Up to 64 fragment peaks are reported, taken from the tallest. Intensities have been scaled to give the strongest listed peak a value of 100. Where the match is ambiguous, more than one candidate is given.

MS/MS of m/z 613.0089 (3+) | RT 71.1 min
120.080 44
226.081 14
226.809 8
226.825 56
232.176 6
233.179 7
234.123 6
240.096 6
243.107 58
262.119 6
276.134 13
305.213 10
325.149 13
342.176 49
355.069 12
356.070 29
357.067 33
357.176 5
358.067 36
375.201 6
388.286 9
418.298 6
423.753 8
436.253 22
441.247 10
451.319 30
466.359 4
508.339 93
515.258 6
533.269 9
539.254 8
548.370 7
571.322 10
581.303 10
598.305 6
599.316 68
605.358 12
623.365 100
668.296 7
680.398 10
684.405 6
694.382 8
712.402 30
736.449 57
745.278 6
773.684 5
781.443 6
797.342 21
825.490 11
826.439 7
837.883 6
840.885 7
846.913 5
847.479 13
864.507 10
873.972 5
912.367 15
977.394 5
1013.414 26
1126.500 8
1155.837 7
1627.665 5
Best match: NQVVGTINFQLDGK[TMTpro]
Confidence: 99%
PTMs: a TMTpro tag on K14
Elemental formula: C75[13C]7H134N20[15N]2O25
Calculated mass: 1836.0066 Da
Precursor error: -0.9 ppm
Explained intensity: 62%
Cleavages seen: 11 of 13
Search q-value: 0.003
Annotated peaks:
120.080 44 F immonium
226.081 14 b2-NH3+
226.809 8 ?
226.825 56 ?
232.176 6 ?
233.179 7 ?
234.123 6 int. NF-CO
240.096 6 ?
243.107 58 b2+
262.119 6 int. NF
276.134 13 int. FQ
305.213 10 tag ion
325.149 13 b3-NH3+
342.176 49 b3+
355.069 12 ?
356.070 29 ?
357.067 33 ?
357.176 5 int. QLD
358.067 36 ?
375.201 6 int. INF
388.286 9 ?
418.298 6 ?
423.753 8 y5-H2O++
436.253 22 ?
441.247 10 b4+
451.319 30 y1+
466.359 4 ?
508.339 93 y2+
515.258 6 ?
533.269 9 ?
539.254 8 ?
548.370 7 ?
571.322 10 a6+
581.303 10 b6-H2O+
598.305 6 ?
599.316 68 b6+
605.358 12 y3-H2O+
623.365 100 y3+
668.296 7 ?
680.398 10 ?
684.405 6 a7+
694.382 8 b7-H2O+
712.402 30 b7+
736.449 57 y4+
745.278 6 ?
773.684 5 ?
781.443 6 ?
797.342 21 ?
825.490 11 ?
826.439 7 b8+
837.883 6 ?
840.885 7 ?
846.913 5 ?
847.479 13 y5-NH3+
864.507 10 y5+
873.972 5 ?
912.367 15 ?
977.394 5 ?
1013.414 26 ?
1126.500 8 ?
1155.837 7 ?
1627.665 5 ?

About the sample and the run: Digestion protease: trypsin. The data come from Orbitrap Fusion Lumos.